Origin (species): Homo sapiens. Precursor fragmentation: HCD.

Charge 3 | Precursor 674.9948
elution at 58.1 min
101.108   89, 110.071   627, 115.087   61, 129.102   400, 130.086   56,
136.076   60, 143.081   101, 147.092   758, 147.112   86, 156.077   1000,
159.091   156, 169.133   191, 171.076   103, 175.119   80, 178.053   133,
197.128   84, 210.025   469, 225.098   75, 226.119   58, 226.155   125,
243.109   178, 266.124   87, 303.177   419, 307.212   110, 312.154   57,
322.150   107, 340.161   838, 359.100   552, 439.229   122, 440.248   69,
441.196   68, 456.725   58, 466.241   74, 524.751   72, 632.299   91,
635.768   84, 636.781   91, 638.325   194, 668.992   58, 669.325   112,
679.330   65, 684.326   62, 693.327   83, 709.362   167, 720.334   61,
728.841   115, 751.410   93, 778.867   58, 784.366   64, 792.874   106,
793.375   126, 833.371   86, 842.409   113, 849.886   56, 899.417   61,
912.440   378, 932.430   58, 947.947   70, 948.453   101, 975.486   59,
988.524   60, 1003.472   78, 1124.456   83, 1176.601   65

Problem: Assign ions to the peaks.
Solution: a1 at 101.108, immonium H at 110.071, immonium Y at 136.076, y1 at 156.077, PV-CO internal at 169.133, PV internal at 197.128, y2-H2O at 225.098, b2 at 226.155, y2 at 243.109, b3-H2O at 307.212, PVD internal at 312.154, y3-H2O at 322.150, y3 at 340.161, y4 at 439.229, b4 at 440.248, PVDE internal at 441.196, y9 2+ at 524.751, y16 3+ at 632.299, b10 2+ at 636.781, y6 at 638.325, prec-H2O 3+ at 668.992, prec-NH3 3+ at 669.325, b11-H2O 2+ at 684.326, b11 2+ at 693.327, b12-NH3 2+ at 720.334, b12 2+ at 728.841, y7 at 751.410, b13-NH3 2+ at 784.366, b13 2+ at 792.874, b13 2+ 13C at 793.375, b14 2+ at 842.409, y14 2+ at 849.886, y15 2+ at 899.417, y16 2+ at 947.947, y16 2+ 13C at 948.453, b8 at 975.486

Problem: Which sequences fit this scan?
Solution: KPVDEYKDC[Carbamidomethyl]HLAQVPSH
Confidence: firm